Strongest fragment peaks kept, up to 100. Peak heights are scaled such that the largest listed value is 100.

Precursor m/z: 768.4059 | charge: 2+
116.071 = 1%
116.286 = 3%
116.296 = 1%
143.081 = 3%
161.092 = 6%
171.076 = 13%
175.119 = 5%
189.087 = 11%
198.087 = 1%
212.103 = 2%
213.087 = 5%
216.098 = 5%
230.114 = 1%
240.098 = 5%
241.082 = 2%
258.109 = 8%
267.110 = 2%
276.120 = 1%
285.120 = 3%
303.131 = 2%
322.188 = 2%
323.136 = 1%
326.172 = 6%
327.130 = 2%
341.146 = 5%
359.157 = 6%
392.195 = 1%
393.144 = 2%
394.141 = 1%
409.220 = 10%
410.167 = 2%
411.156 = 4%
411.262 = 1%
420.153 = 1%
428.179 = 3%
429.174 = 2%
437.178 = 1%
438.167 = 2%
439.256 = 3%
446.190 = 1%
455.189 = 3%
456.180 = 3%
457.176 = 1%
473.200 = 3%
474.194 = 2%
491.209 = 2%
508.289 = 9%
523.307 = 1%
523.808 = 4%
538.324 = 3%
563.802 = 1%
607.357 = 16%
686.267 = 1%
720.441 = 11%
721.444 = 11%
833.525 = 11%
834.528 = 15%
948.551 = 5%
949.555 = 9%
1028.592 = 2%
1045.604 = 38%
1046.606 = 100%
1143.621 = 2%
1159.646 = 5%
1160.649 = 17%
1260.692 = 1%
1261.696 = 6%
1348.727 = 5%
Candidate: TSSTNPDLIVVSFR (confidence 99%)
Modifications: none
Error: -1.2 ppm
Bond coverage: 12 of 13
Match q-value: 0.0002
Stretches of unproven order: T1-S2
Identified fragments:
175.119: y1
322.188: y2
409.220: y3
508.289: y4
607.357: y5
720.441: y6
833.525: y7
948.551: y8
1045.604: y9
523.307: y9(2+)
1159.646: y10
1260.692: y11
189.087: b2
276.120: b3
491.209: b5
392.195: y3-NH3
171.076: b2-H2O
258.109: b3-H2O
359.157: b4-H2O
473.200: b5-H2O
686.267: b7-NH3
161.092: a2
285.120: internal STN-H2O
303.131: internal STN
326.172: internal PDL
327.130: internal NPD
428.179: internal TNPD
439.256: internal PDLI
538.324: internal PDLIV

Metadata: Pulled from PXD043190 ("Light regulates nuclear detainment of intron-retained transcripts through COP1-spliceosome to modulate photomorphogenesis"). This sample is of Arabidopsis thaliana origin. Experimental condition: genotype: DCS3 overexpression (HA tag); treatment: immunoprecipitation bait DCS3 (HA tag). Enzyme: trypsin. Measured on Orbitrap Fusion (HCD).